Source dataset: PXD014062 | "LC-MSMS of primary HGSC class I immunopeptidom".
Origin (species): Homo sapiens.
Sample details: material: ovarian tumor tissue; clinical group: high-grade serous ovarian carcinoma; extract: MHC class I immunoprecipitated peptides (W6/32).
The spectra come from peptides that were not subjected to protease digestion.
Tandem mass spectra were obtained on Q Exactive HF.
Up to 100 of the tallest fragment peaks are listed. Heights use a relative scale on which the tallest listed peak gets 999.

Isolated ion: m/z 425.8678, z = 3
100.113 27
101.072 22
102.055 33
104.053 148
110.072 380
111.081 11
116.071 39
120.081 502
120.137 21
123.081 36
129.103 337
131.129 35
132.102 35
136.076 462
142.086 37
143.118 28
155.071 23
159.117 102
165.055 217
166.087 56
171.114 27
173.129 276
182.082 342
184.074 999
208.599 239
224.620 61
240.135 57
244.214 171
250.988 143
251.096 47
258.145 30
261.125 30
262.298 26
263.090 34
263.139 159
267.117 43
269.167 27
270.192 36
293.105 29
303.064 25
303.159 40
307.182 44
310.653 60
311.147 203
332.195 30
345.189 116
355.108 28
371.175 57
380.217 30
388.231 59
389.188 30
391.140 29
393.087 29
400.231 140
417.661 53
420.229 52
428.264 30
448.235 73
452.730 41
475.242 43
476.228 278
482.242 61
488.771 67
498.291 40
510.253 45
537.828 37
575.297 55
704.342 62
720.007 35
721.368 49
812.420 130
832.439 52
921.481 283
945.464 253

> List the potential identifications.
{"TRSMVEKMMY": "almost certain, 99%"}

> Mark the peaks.
y1 182.08
b3 345.19
b4 476.23
b5 575.30
b6 704.34
b7 832.44
b8(2+) 482.24
b8-H2O 945.46
a4 448.24
internal-EKM-H2O 371.18
internal-EKM 389.19
imm(E) 102.06
imm(M) 104.05
imm(Y) 136.08

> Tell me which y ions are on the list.
y1.

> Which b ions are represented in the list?
b3, b4, b5, b6, b7 and b8.